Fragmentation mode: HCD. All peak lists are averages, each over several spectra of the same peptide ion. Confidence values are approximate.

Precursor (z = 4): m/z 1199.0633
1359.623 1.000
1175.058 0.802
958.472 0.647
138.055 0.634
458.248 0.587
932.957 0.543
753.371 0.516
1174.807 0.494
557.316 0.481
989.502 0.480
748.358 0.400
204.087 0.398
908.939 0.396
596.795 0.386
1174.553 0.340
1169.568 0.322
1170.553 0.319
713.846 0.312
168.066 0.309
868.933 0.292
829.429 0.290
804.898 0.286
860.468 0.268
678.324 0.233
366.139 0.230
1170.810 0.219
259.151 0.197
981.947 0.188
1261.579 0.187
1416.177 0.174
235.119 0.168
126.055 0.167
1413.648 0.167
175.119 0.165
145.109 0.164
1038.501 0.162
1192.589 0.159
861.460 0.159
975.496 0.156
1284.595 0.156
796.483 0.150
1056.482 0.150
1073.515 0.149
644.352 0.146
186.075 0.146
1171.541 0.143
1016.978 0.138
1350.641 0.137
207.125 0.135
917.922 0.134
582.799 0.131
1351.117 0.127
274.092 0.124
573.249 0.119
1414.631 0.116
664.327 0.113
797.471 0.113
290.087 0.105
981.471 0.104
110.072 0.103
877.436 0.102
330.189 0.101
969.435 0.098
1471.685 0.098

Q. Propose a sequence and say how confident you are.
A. [+144.1021]-NAQVSGQEPHYAS[+79.9663]LQQLPVSSSDITDMK[+144.1021]EDLSTDYAC[+57.0215]IAR
How sure: secure

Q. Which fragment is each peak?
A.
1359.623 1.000 y23++
1175.058 0.802 y19++ isotope
958.472 0.647 b8
138.055 0.634 ?
458.248 0.587 b3
932.957 0.543 b16-H3PO4++
753.371 0.516 y6
1174.807 0.494 ?
557.316 0.481 b4
989.502 0.480 b17-H3PO4++
748.358 0.400 b13-H3PO4++
204.087 0.398 ?
908.939 0.396 y14++
596.795 0.386 b10++
1174.553 0.340 y19++
1169.568 0.322 y10
1170.553 0.319 b29+++
713.846 0.312 b12++
168.066 0.309 ?
868.933 0.292 b15-H3PO4++
829.429 0.290 b7
804.898 0.286 b14-H3PO4++
860.468 0.268 ?
678.324 0.233 b11++
366.139 0.230 ?
1170.810 0.219 ?
259.151 0.197 b1
981.947 0.188 b16++
1261.579 0.187 y21++
1416.177 0.174 y24++
235.119 0.168 internal-PH
126.055 0.167 ?
1413.648 0.167 y12
175.119 0.165 y1
145.109 0.164 whole tag
1038.501 0.162 b17++
1192.589 0.159 b10
861.460 0.159 ?
975.496 0.156 ?
1284.595 0.156 y11
796.483 0.150 ?
1056.482 0.150 y9
1073.515 0.149 y17++
644.352 0.146 b5
186.075 0.146 ?
1171.541 0.143 b20-NH3++
1016.978 0.138 y16++
1350.641 0.137 y23-H2O++
207.125 0.135 internal-PH-CO
917.922 0.134 b15++
582.799 0.131 ?
1351.117 0.127 y23-NH3++
274.092 0.124 ?
573.249 0.119 internal-PVSSSD
1414.631 0.116 y12 isotope
664.327 0.113 ?
797.471 0.113 ?
290.087 0.105 ?
981.471 0.104 ?
110.072 0.103 imm H
877.436 0.102 ?
330.189 0.101 b2
969.435 0.098 y8
1471.685 0.098 y25-NH3++

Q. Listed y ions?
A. y1, y6, y8, y9, y10, y11, y12, y14, y16, y17, y19, y21, y23 and y24.

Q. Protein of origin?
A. Leukocyte-specific transcript 1 protein (Lst1, O08843), residues 52 to 91.

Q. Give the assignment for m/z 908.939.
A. The signal at m/z 908.939 corresponds to y14++, namely the last 14 residues (MKEDLSTDYACIAR), charge 2+.

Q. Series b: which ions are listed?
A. b1, b2, b3, b4, b5, b7, b8, b10, b11, b12, b15, b16, b17 and b29.